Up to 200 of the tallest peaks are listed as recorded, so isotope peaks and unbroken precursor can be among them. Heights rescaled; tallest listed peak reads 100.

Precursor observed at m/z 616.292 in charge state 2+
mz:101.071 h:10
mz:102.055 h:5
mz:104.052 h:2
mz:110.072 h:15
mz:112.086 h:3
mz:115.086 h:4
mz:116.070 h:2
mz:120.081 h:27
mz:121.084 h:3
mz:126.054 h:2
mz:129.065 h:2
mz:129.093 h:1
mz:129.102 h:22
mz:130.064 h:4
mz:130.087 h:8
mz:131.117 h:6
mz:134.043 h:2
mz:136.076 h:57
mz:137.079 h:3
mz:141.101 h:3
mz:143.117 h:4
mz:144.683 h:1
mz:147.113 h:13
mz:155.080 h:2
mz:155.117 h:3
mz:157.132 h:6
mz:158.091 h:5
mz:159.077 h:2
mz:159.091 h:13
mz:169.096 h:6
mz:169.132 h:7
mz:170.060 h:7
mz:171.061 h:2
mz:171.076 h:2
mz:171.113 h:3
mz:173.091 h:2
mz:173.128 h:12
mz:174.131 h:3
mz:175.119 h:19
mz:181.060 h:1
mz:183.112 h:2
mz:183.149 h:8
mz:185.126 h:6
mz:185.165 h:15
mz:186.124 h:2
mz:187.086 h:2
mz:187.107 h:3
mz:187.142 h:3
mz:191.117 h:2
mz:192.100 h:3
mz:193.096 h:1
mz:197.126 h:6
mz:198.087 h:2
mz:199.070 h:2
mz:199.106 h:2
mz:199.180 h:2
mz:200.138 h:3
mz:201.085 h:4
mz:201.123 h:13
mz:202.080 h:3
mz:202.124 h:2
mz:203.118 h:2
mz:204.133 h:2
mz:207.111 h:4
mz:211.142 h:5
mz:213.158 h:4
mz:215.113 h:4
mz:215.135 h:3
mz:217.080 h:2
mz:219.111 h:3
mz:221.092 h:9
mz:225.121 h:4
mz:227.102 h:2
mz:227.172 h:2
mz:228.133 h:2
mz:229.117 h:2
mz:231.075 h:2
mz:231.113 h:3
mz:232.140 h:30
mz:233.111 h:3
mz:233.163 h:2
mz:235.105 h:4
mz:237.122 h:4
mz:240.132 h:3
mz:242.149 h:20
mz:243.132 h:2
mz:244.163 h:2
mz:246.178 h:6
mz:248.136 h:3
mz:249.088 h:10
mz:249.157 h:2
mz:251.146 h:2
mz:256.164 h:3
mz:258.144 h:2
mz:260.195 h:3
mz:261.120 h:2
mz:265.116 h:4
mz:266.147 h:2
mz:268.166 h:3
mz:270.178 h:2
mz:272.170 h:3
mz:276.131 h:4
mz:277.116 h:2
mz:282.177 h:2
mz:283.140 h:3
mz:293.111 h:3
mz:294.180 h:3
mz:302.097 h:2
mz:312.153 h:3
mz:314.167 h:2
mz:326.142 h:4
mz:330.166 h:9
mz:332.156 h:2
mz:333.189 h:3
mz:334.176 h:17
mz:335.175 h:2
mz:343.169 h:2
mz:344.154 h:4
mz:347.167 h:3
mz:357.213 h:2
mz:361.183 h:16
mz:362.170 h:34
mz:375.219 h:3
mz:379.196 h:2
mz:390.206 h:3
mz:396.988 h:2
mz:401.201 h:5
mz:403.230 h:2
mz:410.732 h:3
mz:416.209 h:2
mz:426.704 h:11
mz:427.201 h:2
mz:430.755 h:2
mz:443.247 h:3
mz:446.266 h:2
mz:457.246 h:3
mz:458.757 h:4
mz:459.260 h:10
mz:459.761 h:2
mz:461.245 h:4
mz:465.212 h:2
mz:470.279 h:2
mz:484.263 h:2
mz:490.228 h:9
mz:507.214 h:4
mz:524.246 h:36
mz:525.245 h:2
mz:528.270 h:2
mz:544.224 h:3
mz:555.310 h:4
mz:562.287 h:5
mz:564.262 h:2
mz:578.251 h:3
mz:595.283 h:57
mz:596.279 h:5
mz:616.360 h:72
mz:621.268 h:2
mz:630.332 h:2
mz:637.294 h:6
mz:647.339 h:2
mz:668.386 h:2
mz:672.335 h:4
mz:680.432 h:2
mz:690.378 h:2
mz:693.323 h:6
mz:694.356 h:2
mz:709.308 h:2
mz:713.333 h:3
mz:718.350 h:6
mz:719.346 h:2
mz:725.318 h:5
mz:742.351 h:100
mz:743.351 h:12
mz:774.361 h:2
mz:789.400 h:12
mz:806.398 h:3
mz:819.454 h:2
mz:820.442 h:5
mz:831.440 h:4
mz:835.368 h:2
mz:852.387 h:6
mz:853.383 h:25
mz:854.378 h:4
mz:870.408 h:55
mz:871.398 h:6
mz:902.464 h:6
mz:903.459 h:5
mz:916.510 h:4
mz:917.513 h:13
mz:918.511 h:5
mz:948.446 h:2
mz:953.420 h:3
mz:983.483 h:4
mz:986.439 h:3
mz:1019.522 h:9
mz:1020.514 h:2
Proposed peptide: [Formyl]-GYLQFAYEGR - 0.90
Modified residues: formylation on the N-terminus | Molecular formula: C57H78N14O17 | Monoisotopic mass: 1230.5669 Da | Share of listed intensity explained: 49% | Backbone bonds with an ion: 8 of 9 | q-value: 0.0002 | Order not shown by the fragments: G1-Y2
Annotated peaks: 742.351: y6; 595.283: y5; 136.076: immonium Y; 870.408: y7; 524.246: y4; 362.170: b3; 232.140: y2; 120.081: immonium F; 853.383: b7-18; 242.149: int LQ; 175.119: y1; 334.176: a3; 361.183: y3; 743.351: y6 M+1; 426.704: y7-18^2+; 249.088: b2; 101.071: immonium Q; 490.228: b4; 221.092: a2; 871.398: b7; 637.294: b5; 158.091: y1-17; 725.318: y6-17; 102.055: immonium E; 265.116: int YE-28; 215.113: y2-17; 235.105: int AY; 207.111: int AY-28; 344.154: y3-17; 121.084: immonium F M+1; 112.086: immonium R-17; 293.111: int YE; 137.079: immonium Y M+1; 578.251: y5-17; 219.111: int FA; 427.201: y7-18^2+ M+1; 231.075: b2-18; 525.245: y4 M+1; 191.117: int FA-28; 343.169: y3-18

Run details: The origin of the sample is Mus musculus. Sample conditions: genotype: wild type; material: spleen; extract: integral membrane fraction (carbonate-extracted); time: adult. Proteolysis: trypsin.